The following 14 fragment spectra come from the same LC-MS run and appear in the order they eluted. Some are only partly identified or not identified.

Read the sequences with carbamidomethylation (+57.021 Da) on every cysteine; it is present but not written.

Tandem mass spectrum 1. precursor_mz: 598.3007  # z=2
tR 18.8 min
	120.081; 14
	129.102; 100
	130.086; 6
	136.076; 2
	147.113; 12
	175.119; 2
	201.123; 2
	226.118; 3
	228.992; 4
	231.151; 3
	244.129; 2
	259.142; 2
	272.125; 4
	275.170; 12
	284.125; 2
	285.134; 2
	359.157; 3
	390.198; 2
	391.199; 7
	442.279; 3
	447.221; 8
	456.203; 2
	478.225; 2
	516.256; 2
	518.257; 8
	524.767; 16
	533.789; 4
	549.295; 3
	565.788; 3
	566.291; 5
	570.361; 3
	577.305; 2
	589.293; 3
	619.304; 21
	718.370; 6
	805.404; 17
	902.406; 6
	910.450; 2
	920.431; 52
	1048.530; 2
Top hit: FKDSVTAGDGAK - very high
Intensity explained: 85% | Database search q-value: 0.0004 | Measured neutral mass: 1194.587 Da
Assignments:
147.113 y1
275.170 y3
390.198 y4
447.221 y5
518.257 y6
619.304 y7
718.370 y8
805.404 y9
920.431 y10
1048.530 y11
524.767 y11++
391.199 b3
478.225 b4
577.305 b5
129.102 y1-H2O
130.086 y1-NH3
201.123 y2-NH3
516.256 y11-NH3++
259.142 b2-NH3
589.293 parent-H2O++
244.129 internal KD
120.081 Imm-F

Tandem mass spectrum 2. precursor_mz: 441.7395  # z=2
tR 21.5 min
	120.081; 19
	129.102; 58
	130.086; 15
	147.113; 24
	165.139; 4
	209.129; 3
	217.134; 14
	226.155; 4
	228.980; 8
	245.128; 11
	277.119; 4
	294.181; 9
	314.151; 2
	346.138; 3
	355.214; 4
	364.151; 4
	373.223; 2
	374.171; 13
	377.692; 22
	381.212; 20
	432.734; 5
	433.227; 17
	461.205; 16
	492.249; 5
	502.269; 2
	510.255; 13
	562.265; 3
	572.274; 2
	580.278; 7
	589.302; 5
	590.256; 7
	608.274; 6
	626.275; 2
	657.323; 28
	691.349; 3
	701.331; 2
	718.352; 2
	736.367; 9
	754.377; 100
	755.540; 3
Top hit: KPFESFK - very high
Intensity explained: 92% | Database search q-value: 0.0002 | Measured neutral mass: 881.464 Da
Assignments:
147.113 y1
294.181 y2
381.212 y3
510.255 y4
657.323 y5
754.377 y6
377.692 y6++
226.155 b2
373.223 b3
502.269 b4
589.302 b5
736.367 b6
129.102 y1-H2O
130.086 y1-NH3
492.249 y4-H2O
209.129 b2-NH3
355.214 b3-H2O
572.274 b5-NH3
718.352 b6-H2O
432.734 parent-H2O++
433.227 parent-NH3++
217.134 internal PF-CO
245.128 internal PF
277.119 internal FE
346.138 internal FES-H2O
364.151 internal FES
374.171 internal PFE
461.205 internal PFES
608.274 internal PFESF
120.081 Imm-F

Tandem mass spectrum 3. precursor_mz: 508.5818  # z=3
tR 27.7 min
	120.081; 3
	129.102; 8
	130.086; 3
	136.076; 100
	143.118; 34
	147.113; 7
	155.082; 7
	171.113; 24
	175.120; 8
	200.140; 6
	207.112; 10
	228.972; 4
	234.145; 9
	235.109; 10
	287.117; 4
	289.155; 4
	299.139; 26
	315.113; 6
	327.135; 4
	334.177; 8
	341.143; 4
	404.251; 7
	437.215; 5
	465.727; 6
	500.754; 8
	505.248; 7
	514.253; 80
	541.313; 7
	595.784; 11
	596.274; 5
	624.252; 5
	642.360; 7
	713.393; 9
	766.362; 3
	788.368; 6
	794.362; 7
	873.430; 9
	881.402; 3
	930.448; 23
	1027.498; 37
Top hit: VAYYPGCATHGLSK - very high
Intensity explained: 88% | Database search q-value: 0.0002 | Measured neutral mass: 1522.724 Da
Assignments:
147.113 y1
234.145 y2
404.251 y4
541.313 y5
642.360 y6
713.393 y7
873.430 y8
437.215 y8++
930.448 y9
465.727 y9++
1027.498 y10
514.253 y10++
595.784 y11++
171.113 b2
334.177 b3
129.102 y1-H2O
130.086 y1-NH3
505.248 y10-H2O++
143.118 a2
155.082 internal PG
207.112 internal AY-CO
235.109 internal AY
299.139 internal YY-CO
315.113 internal PGC
327.135 internal YY
624.252 internal PGCATH
136.076 Imm-Y

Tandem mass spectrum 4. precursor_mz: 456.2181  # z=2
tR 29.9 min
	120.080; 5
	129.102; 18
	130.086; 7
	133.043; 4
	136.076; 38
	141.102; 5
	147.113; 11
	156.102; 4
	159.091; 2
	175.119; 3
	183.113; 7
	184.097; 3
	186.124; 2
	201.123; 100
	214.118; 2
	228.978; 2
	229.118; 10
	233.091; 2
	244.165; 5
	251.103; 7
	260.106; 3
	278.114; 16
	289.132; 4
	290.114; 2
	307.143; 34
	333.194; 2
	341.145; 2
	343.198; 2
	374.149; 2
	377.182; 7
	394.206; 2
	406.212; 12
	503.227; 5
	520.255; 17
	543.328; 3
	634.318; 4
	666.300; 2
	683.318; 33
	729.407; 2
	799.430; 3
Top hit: DLYNVCK - very high
Intensity explained: 83% | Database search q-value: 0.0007 | Measured neutral mass: 910.422 Da
Assignments:
147.113 y1
307.143 y2
406.212 y3
520.255 y4
683.318 y5
229.118 b2
129.102 y1-H2O
130.086 y1-NH3
289.132 y2-H2O
290.114 y2-NH3
503.227 y4-NH3
201.123 a2
186.124 internal NV-CO
214.118 internal NV
260.106 internal VC
278.114 internal YN
374.149 internal NVC
377.182 internal YNV
133.043 Imm-C(cam)
136.076 Imm-Y

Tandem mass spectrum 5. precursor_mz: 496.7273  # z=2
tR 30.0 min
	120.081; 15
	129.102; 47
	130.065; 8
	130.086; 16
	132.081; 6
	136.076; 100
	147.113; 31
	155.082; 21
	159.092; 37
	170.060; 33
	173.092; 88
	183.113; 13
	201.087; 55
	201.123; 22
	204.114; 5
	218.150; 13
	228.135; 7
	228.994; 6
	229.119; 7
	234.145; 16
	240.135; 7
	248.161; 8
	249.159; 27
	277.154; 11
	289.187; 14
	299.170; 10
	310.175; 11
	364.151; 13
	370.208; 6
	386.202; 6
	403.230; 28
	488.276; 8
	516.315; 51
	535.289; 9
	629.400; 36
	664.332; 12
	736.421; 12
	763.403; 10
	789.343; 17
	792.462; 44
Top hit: WQEEWSK - high
Intensity explained: 18% | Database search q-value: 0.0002 | Measured neutral mass: 991.440 Da
Assignments:
147.113 y1
234.145 y2
129.102 y1-H2O
130.086 y1-NH3
789.343 y6-NH3
159.092 Imm-W

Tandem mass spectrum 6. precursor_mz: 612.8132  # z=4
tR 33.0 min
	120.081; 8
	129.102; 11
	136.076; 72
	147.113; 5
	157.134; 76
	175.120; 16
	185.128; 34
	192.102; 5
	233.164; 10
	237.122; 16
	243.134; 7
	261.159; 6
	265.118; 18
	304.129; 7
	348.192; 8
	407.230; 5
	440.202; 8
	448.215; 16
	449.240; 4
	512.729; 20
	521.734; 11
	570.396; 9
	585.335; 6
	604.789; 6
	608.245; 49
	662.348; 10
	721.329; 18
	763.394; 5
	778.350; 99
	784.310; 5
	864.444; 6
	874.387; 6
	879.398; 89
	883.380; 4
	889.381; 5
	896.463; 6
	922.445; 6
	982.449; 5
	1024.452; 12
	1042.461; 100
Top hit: LFVHSTGHGVGIEVHESPAISM[Oxidation]K - low
Measured neutral mass: 2447.224 Da
Assignments:
147.113 y1
662.348 y6
261.159 b2
129.102 y1-H2O
233.164 a2
120.081 Imm-F

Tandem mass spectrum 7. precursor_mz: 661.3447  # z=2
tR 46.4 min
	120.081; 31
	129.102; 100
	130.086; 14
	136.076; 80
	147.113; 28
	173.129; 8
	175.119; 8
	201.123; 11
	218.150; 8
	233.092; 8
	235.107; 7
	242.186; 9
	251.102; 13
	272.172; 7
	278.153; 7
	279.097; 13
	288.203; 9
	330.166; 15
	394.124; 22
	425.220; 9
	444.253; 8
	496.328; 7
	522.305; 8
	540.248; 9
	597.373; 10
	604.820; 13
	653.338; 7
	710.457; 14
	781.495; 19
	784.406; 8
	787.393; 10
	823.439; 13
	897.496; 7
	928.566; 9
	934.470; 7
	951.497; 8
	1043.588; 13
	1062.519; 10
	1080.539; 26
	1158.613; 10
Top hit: YDDFALTHVIK - very high
Intensity explained: 64% | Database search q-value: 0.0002 | Measured neutral mass: 1320.675 Da
Assignments:
147.113 y1
496.328 y4
597.373 y5
710.457 y6
781.495 y7
928.566 y8
1043.588 y9
522.305 y9++
1158.613 y10
279.097 b2
394.124 b3
129.102 y1-H2O
130.086 y1-NH3
242.186 y2-H2O
251.102 a2
120.081 Imm-F
136.076 Imm-Y

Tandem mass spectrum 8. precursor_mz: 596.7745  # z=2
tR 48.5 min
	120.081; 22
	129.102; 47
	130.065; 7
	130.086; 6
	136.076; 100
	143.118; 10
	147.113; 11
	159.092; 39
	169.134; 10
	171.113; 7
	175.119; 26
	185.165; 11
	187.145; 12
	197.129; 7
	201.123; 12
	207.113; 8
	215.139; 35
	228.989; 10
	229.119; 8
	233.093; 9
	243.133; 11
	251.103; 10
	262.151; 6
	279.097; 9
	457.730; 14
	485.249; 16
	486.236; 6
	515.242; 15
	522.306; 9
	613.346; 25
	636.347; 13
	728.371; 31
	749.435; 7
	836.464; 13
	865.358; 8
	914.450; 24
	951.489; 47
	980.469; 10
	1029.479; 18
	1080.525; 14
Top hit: YDWDKYFR - very high
Intensity explained: 50% | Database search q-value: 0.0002 | Measured neutral mass: 1191.534 Da
Assignments:
175.119 y1
485.249 y3
613.346 y4
728.371 y5
914.450 y6
457.730 y6++
1029.479 y7
515.242 y7++
279.097 b2
251.103 a2
120.081 Imm-F
136.076 Imm-Y
159.092 Imm-W

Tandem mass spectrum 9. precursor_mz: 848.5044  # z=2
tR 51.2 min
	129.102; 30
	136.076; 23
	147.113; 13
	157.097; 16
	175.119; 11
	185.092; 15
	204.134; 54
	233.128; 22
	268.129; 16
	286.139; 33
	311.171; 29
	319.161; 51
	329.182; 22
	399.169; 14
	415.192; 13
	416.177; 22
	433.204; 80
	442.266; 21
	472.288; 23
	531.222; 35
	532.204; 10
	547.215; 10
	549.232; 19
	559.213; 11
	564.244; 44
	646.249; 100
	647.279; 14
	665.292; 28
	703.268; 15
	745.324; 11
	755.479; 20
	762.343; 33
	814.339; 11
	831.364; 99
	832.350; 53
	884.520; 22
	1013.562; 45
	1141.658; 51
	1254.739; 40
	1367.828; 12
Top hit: VTQILKEEGILPLSR - very high
Intensity explained: 25% | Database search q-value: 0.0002 | Measured neutral mass: 1694.994 Da
Assignments:
175.119 y1
472.288 y4
755.479 y7
884.520 y8
1013.562 y9
1141.658 y10
1254.739 y11
1367.828 y12
329.182 b3
442.266 b4
311.171 b3-H2O

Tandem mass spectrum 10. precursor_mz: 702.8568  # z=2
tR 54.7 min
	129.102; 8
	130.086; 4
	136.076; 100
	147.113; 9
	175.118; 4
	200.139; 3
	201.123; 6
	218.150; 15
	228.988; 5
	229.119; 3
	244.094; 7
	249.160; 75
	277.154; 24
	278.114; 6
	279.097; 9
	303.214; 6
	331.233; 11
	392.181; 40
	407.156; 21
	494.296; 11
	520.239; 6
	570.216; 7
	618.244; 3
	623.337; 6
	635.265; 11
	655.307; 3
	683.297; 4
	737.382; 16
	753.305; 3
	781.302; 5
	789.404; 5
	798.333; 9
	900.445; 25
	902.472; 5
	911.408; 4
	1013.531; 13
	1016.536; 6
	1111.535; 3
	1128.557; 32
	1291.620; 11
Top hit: IYDLYNEYIAK - very high
Intensity explained: 87% | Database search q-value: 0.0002 | Measured neutral mass: 1403.699 Da
Assignments:
147.113 y1
218.150 y2
331.233 y3
494.296 y4
623.337 y5
737.382 y6
900.445 y7
1013.531 y8
1128.557 y9
1291.620 y10
277.154 b2
392.181 b3
911.408 b7
129.102 y1-H2O
130.086 y1-NH3
200.139 y2-H2O
201.123 y2-NH3
1111.535 y9-NH3
249.160 a2
229.119 internal DL
244.094 internal NE
278.114 internal YN
279.097 internal YD
407.156 internal YNE
520.239 internal LYNE
570.216 internal YNEY
136.076 Imm-Y

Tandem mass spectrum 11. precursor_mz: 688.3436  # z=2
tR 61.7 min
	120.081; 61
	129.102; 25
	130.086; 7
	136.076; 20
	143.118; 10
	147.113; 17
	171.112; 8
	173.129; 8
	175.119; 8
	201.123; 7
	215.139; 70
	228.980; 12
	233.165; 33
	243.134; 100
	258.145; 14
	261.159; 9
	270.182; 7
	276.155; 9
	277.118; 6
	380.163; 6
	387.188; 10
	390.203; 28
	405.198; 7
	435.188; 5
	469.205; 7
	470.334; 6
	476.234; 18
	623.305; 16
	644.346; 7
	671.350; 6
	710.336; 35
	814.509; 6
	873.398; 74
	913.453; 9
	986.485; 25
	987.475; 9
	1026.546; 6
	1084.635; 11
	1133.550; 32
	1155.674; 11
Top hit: LEFIYSFAEEK - very high
Intensity explained: 82% | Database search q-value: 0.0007 | Measured neutral mass: 1374.673 Da
Assignments:
147.113 y1
276.155 y2
405.198 y3
476.234 y4
623.305 y5
710.336 y6
873.398 y7
986.485 y8
1133.550 y9
243.134 b2
390.203 b3
129.102 y1-H2O
130.086 y1-NH3
258.145 y2-H2O
387.188 y3-H2O
215.139 a2
233.165 internal FI-CO
261.159 internal FI
277.118 internal EF
435.188 internal SFAE
469.205 internal YSFA
120.081 Imm-F
136.076 Imm-Y

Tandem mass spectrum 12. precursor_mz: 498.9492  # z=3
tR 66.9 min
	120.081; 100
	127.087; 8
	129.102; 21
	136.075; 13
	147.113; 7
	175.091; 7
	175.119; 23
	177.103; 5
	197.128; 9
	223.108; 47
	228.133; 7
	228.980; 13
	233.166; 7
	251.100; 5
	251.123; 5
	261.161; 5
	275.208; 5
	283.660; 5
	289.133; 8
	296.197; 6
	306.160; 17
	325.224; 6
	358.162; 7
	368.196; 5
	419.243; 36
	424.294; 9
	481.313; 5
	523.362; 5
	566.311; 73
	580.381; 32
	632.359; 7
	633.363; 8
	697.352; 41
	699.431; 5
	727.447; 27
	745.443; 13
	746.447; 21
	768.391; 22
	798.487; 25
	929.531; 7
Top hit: KPVVVGFAMFLMR - very high
Intensity explained: 68% | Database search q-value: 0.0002 | Measured neutral mass: 1493.826 Da
Assignments:
175.119 y1
306.160 y2
419.243 y3
566.311 y4
283.660 y4++
697.352 y5
768.391 y6
325.224 b3
424.294 b4
523.362 b5
580.381 b6
727.447 b7
798.487 b8
929.531 b9
289.133 y2-NH3
197.128 internal PV
233.166 internal FL-CO
261.161 internal FL
296.197 internal PVV
120.081 Imm-F

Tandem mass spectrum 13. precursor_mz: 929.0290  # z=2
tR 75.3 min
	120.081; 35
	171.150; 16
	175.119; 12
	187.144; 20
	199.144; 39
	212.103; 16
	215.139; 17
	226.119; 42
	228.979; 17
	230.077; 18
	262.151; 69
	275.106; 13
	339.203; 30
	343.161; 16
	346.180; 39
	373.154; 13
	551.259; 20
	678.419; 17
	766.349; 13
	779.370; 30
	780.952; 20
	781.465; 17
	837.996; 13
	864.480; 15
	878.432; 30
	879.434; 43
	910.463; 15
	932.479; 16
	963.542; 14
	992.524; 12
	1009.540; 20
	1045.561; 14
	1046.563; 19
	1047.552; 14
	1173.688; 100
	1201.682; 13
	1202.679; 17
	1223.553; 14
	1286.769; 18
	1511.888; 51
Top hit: VVM[Oxidation]PQLPIVADTGLFLK - high
Intensity explained: 40% | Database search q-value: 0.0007 | Measured neutral mass: 1856.043 Da
Assignments:
678.419 y6
864.480 y8
963.542 y9
1173.688 y11
1286.769 y12
1511.888 y14
199.144 b2
346.180 b3
171.150 a2
339.203 internal PQL
373.154 internal M[Oxidation]PQ
120.081 Imm-F

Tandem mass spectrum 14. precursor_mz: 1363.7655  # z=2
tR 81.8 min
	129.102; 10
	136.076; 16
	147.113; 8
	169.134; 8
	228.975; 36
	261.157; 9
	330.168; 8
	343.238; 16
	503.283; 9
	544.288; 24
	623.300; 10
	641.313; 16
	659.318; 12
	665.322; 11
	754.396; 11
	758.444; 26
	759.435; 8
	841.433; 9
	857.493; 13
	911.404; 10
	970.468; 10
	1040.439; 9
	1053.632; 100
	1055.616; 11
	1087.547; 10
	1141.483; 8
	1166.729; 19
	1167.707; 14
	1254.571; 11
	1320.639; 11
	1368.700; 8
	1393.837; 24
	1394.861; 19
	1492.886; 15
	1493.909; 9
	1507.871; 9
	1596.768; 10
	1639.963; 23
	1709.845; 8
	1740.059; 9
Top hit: LETVSEISEVFVNLIPVVGVVNELK - high
Intensity explained: 52% | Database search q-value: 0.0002 | Measured neutral mass: 2725.516 Da
Assignments:
147.113 y1
503.283 y4
758.444 y7
857.493 y8
1053.632 y10
1166.729 y11
1393.837 y13
1492.886 y14
1639.963 y15
659.318 b6
1087.547 b10
129.102 y1-H2O
641.313 b6-H2O
754.396 b7-H2O
841.433 b8-H2O
970.468 b9-H2O

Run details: Protease for the digest: trypsin. These are HCD spectra acquired on Orbitrap Exploris 480.